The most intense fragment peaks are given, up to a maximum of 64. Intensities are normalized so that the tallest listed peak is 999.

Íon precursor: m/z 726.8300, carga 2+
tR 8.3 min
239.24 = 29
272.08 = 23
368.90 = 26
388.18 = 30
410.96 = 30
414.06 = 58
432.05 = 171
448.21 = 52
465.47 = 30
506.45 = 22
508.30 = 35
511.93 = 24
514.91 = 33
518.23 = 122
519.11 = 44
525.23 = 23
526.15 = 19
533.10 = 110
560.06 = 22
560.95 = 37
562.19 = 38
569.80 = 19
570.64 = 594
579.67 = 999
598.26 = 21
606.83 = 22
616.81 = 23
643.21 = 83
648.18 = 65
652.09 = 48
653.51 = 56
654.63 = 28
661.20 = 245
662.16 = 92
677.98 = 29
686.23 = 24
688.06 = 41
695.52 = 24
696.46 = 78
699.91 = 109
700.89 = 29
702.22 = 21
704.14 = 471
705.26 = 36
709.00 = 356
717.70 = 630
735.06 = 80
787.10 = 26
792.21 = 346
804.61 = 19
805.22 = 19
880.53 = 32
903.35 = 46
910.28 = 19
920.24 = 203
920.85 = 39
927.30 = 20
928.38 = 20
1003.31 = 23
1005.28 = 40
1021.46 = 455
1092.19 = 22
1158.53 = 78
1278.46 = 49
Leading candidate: MYHTQGSSLSGER
How sure: 99%
Mods: none
Mass error: -0.6 ppm
Intensity explained: 67%
Bond coverage: 9 of 12
Source protein: Serine protease 30 (Prss30, Q9QYZ9)
Residues: 194-206
Order not shown by the fragments: M1-Y2, S8-L9, G11-E12
Fragment ions: b3-H2O 414.06, b3 432.05, y4 448.21, b4 533.10, y11-H2O 2+ 570.64, y11 2+ 579.67, b5-H2O 643.21, y6 648.18, b5 661.20, b5 isotope 662.16, parent-H2O 2+ 717.70, y7 735.06, b7-H2O 787.10, y8 792.21, b7 805.22, y9-NH3 903.35, y9 920.24, y10-H2O 1003.31, b9 1005.28, y10 1021.46, b10 1092.19, y11 1158.53, b12 1278.46

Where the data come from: Proteolysis was carried out with trypsin. Instrument: Orbitrap Fusion Lumos, CID. Low-resolution MS/MS; allow 0.5 m/z on fragment masses.